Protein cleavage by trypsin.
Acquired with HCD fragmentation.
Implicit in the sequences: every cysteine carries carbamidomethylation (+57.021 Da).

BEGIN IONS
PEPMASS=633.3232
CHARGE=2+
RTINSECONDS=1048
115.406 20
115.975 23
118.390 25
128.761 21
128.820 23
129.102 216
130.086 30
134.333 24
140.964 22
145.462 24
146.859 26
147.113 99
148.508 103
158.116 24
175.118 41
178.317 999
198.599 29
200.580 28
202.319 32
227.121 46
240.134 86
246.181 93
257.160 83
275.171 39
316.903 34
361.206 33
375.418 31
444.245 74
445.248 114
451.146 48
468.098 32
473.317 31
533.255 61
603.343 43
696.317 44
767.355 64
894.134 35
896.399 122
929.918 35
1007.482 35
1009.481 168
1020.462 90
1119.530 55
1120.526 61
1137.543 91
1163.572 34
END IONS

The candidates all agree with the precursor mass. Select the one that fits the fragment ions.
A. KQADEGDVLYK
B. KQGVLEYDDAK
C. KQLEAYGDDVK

(C)
Match counts for b and y ions: 5 for A, 5 for B and 12 for C.

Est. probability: 0.99
Peak assignments: 129.10 y1-H2O; 130.09 y1-NH3; 147.11 y1; 240.13 b2-NH3; 246.18 y2; 257.16 b2; 361.21 y3; 451.15 int YGDD; 533.26 y5; 696.32 y6; 767.36 y7; 896.40 y8; 1009.48 y9; 1020.46 b9; 1119.53 b10; 1120.53 b10 13C; 1137.54 y10